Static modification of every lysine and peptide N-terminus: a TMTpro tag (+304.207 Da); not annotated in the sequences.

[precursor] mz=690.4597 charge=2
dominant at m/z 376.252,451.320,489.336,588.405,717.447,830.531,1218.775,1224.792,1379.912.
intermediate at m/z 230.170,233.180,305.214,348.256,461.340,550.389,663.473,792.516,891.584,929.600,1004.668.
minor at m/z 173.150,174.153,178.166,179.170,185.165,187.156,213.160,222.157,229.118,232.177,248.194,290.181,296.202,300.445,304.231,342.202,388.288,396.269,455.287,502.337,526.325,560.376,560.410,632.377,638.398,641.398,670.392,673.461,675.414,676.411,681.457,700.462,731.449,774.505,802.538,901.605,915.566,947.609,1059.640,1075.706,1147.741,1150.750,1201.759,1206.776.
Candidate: ALVELVK
Estimated confidence: medium
Observed mass: 1378.905 Da
Peak assignments: LV-CO internal at 185.165, LV internal at 213.160, VE internal at 229.118, intact tag at 305.214, LVE internal at 342.202, a1 at 348.256, b1 at 376.252, y1 at 451.320, LVEL internal at 455.287, a2 at 461.340, b2 at 489.336, y2 at 550.389, a3 at 560.410, b3 at 588.405, y3 at 663.473, precursor-H2O²⁺ at 681.457, b4 at 717.447, y4-H2O at 774.505, y4 at 792.516, a5 at 802.538, b5 at 830.531, y5 at 891.584, a6 at 901.605, b6 at 929.600, y6 at 1004.668, precursor at 1379.912

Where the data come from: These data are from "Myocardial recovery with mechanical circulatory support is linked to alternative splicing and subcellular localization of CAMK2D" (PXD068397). Sample species: Homo sapiens. Heart tissue reduced/alkylated (TCEP, chloroacetamide), SP3 Lys-C/trypsin digestion, TiO2 then Fe-NTA phosphopeptide enrichment, TMTpro labelling, high-pH reversed-phase fractionation into 12 fractions, nanoLC C18 on Q Exactive HF-X, DDA top15 HCD. For digestion, trypsin was used. Data acquired on Q Exactive HF-X. Note that fragments of known charge are reported as if singly charged.